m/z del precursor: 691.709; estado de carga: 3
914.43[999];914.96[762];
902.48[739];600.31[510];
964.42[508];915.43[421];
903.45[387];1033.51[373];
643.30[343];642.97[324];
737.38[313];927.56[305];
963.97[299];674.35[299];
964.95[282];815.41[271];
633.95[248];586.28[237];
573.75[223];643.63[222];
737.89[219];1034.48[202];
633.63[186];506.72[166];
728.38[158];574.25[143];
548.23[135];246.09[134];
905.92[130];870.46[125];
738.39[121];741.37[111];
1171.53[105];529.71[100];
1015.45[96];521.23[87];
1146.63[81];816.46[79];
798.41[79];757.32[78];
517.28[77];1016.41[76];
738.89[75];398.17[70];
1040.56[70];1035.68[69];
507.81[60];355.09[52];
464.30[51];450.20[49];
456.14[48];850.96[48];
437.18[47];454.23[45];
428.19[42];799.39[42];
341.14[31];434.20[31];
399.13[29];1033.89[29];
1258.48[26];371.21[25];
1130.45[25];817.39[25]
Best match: AVARTNKGELMSSKPQEVK
Assignment confidence: 99%
Calculated monoisotopic mass: 2072.1048 Da
Cleavages seen: 10 of 18
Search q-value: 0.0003
Neutral mass: 2072.105 Da
Order not shown by the fragments: A1-R4, T5-K7, G8-E9, P15-E17
Labelled peaks: 246.09 = y2, 600.31 = y5, 728.38 = y6, 815.41 = y7, 902.48 = y8, 1033.51 = y9, 517.28 = y9²⁺, 1146.63 = y10, 573.75 = y10²⁺, 398.17 = b4, 741.37 = b7, 371.21 = b7²⁺, 927.56 = b9, 464.30 = b9²⁺, 1040.56 = b10, 521.23 = b10²⁺, 1171.53 = b11, 586.28 = b11²⁺, 737.38 = b14²⁺, 914.43 = b17²⁺, 964.42 = b18²⁺, 643.30 = b18³⁺, 905.92 = b17-NH3²⁺ or b17-H2O²⁺, 816.46 = y7 M+1, 903.45 = y8 M+1

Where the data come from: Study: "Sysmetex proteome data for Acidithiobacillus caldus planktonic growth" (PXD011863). Species: Acidithiobacillus caldus. Conditions of this sample: material: planktonic cells. The proteins were cleaved with trypsin. Instrument for these spectra: LTQ Orbitrap Elite. Fragment m/z values are accurate only to about 0.5.